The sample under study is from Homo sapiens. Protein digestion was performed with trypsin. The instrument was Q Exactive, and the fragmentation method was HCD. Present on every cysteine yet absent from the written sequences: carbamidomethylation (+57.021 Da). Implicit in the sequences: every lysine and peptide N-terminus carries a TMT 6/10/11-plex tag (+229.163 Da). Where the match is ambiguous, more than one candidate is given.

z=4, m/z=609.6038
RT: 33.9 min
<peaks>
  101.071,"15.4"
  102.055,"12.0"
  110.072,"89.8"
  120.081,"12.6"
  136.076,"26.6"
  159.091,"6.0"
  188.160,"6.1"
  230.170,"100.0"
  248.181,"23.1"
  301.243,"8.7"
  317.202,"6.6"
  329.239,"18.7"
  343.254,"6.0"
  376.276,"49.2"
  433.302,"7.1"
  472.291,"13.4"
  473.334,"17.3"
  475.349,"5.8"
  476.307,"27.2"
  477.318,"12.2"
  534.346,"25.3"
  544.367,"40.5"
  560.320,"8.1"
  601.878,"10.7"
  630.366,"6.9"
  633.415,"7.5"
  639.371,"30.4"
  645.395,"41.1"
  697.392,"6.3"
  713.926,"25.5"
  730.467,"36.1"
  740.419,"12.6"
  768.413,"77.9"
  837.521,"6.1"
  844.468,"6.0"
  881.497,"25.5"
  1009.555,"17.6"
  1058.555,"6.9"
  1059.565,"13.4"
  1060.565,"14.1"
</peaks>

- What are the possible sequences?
  VFYELQHSDKPVGTK
Confidence in the match: confident, 99%
Other candidates: none

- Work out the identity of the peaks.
  101.071 (Q immonium), 102.055 (E immonium), 110.072 (H immonium), 120.081 (F immonium), 136.076 (Y immonium), 230.170 (tag ion), 301.243 (a1), 329.239 (b1), 376.276 (y1), 476.307 (b2), 477.318 (y2), 534.346 (y3), 544.367 (y6++), 560.320 (int SDK), 601.878 (y7++), 633.415 (y4), 639.371 (b3), 645.395 (y8++), 713.926 (y9++), 730.467 (y5), 740.419 (a4), 768.413 (b4), 844.468 (b10-H2O++), 881.497 (b5), 1009.555 (b6)